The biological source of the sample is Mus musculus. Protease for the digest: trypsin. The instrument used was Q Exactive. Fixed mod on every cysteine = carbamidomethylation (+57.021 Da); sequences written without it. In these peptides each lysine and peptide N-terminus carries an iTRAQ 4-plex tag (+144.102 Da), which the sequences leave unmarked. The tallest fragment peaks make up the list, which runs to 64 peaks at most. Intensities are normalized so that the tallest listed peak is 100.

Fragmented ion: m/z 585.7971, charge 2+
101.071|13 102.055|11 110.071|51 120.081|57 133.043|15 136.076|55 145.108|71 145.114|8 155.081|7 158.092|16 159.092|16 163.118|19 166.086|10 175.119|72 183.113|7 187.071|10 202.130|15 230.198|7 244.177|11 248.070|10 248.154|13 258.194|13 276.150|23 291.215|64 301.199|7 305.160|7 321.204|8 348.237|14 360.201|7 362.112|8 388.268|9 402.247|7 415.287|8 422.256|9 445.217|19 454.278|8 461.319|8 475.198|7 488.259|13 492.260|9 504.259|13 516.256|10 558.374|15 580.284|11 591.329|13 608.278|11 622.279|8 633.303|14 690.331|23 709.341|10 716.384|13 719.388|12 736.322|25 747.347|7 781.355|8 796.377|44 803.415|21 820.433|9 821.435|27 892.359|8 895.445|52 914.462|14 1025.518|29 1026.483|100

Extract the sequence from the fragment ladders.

Precursor m/z = 585.7971, charge = 2+, neutral mass = 1169.580 Da.

With water plus a proton (19.018) as the starting point, the y ladder from the C-terminus reads:
y1 175.119: +156.101 = R
y ion 709.341: +534.222 = an open gap
y ion 796.377: +87.036 = S
y ion 895.445: +99.068 = V
Delta mass, final y ion to intact peptide (MH+): 275.14 = M with the terminal +144.10

b-ion ladder, read starting at the N-terminus, from a single proton (1.007):
b1 276.150: +275.143 = M with the terminal +144.10
b ion 622.279: +346.129 = perhaps C(+57.02) + W (order unknown)
b ion 736.322: +114.043 = N
The last b ion falls 416.25 short of MH+ minus water, which corresponds to an open gap

The complement of y 709.341 lies 160.03 from b 622.279: C(+57.02)
The complement of y 175.119 lies 260.15 from b 736.322: perhaps F + L/I (order unknown)

What the steps support is MVSCN<gap 260.15>R; they leave the rest open.

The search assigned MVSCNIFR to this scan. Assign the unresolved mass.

260.15 = IF (calculated 260.152)
Its calculated mass is 1169.581 Da, and the precursor gives 1169.580.

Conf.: firm
Peaks accounted for: 175.12 = y1, 709.34 = y5, 796.38 = y6, 895.45 = y7, 276.15 = b1, 622.28 = b4, 736.32 = b5, 158.09 = y1-NH3, 305.16 = y2-NH3, 248.15 = a1, 362.11 = SCN internal, 475.20 = SCNI internal, 120.08 = immonium F, 133.04 = immonium C(cam), 145.11 = tag ion